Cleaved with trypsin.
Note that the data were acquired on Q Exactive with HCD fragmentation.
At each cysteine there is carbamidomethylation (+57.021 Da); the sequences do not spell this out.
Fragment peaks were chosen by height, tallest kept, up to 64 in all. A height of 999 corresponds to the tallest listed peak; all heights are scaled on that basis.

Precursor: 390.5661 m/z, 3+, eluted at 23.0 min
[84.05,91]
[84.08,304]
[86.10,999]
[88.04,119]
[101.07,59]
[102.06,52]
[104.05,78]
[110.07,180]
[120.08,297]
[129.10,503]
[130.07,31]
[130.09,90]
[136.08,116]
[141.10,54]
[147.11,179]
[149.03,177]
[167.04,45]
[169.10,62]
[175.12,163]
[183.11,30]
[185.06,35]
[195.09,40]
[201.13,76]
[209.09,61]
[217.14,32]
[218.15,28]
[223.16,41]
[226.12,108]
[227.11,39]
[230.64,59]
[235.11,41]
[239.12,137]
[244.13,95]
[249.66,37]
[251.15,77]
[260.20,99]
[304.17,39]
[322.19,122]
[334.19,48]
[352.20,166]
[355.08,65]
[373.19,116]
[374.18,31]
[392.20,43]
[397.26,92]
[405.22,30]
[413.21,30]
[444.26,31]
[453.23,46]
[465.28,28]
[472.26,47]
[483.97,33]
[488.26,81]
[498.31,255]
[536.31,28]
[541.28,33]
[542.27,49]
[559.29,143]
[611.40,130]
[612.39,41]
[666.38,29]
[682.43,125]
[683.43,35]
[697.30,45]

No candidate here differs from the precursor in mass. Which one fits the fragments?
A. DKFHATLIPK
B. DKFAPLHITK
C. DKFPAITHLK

The peptide is DKFPAITHLK (C).

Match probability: 0.99
Marked peaks: immonium L/I at 86.10; y1-H2O at 129.10; immonium K-NH3 at 84.08; immonium F at 120.08; y4 at 498.31; immonium H at 110.07; y1 at 147.11; int(ITH) at 352.20; b5 at 559.29; int(TH) at 239.12; y5 at 611.40; y6 at 682.43; a1 at 88.04; b3-H2O at 373.19; b2-H2O at 226.12; y2 at 260.20; b2 at 244.13; y3 at 397.26; y1-NH3 at 130.09; b4 at 488.26; int(HL) at 251.15; int(PA) at 169.10; int(PA-CO) at 141.10; b5-NH3 at 542.27; int(ITH-H2O) at 334.19; int(HL-CO) at 223.16; y4²⁺ at 249.66; b5-H2O at 541.28